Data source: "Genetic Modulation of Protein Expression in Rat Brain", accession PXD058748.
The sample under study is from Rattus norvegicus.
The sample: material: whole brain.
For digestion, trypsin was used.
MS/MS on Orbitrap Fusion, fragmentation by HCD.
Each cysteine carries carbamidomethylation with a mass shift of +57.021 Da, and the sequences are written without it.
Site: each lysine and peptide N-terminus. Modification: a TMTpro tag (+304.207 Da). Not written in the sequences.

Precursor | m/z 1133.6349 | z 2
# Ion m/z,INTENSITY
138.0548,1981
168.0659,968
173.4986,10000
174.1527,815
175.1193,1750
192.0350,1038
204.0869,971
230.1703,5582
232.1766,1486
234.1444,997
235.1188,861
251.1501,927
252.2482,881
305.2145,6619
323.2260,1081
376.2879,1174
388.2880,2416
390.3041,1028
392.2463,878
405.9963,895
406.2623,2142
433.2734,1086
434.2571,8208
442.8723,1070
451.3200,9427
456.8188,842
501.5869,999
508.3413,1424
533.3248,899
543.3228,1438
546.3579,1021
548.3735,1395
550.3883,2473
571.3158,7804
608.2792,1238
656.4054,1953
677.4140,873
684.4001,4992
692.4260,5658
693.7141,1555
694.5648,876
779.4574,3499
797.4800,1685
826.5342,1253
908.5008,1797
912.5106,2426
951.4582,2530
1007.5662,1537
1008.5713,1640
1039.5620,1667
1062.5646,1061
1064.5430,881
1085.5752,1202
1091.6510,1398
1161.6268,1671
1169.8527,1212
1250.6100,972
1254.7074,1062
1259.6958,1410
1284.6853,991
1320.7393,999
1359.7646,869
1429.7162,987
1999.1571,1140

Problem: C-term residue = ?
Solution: Lysine, K.

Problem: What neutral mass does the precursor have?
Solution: With 1.00728 as the proton mass, (m/z − 1.00728) × 2 = 2265.255 Da.

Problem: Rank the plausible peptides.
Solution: EHIIDTFVVESPSGK
Confidence in the match: 99%

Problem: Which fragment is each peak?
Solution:
- y_1, 451.3200
- y_2, 508.3413
- y_4, 692.4260
- y_5, 779.4574
- y_6, 908.5008
- y_7, 1007.5662
- b_1, 434.2571
- b_2, 571.3158
- b_3, 684.4001
- b_4, 797.4800
- b_5, 912.5106
- b_8, 1259.6958
- a_1, 406.2623
- a_2, 543.3228
- a_3, 656.4054
- int(HI), 251.1501
- tag ion, 305.2145
- y_7+i, 1008.5713

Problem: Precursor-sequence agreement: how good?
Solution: Against the calculated m/z of 1133.6324, the error is +2.2 ppm.